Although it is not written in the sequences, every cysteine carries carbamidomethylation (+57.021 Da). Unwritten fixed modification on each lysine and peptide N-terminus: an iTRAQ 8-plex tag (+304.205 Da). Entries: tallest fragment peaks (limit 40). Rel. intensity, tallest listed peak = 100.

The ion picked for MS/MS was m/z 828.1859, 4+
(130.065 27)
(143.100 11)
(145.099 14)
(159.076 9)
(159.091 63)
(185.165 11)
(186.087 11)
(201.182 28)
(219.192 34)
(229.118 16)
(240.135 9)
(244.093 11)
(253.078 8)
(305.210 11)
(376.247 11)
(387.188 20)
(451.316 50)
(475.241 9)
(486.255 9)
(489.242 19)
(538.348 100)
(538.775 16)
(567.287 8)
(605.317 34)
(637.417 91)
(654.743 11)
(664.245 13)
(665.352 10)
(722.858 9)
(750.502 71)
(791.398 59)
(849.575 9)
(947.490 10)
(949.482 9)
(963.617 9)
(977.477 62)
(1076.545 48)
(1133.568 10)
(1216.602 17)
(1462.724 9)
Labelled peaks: y2 = 538.348, y3 = 637.417, y4 = 750.502, imm W = 159.091, b5 = 977.477, b4 = 791.398, y1 = 451.316, b6 = 1076.545, b3 = 605.317, int GTID = 387.188, b8-18 = 1216.602, int ID = 229.118, b1 = 376.247, whole tag = 305.210, int NE = 244.093, int AN = 186.087, b7 = 1133.568, b10 = 1462.724, a5 = 949.482, y5 = 849.575, int GT = 159.076, y6 = 963.617
Putative peptide: ANDWWVGTIDLAANEEADANVIVSK
Confidence: 99%
Close rivals: none close
Elemental formula: C133[13C]14H229N37[15N]2O47
Monoisotopic mass: 3308.7138 Da
Mass error: +0.2 ppm
Bond coverage: 13 of 24
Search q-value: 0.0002
Protein's organism: Penaeus vannamei
Precursor neutral mass: 3308.714 Da
Stretches of unproven order: N2-D3, T8-D10, L11-A19

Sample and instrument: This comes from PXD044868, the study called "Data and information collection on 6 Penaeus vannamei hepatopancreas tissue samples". In terms of species, the sample is from Penaeus vannamei. Sample details: material: hepatopancreas; treatment: white spot syndrome virus infection; time: 12 h post infection. Cleaved with trypsin. MS/MS acquired on Q Exactive HF.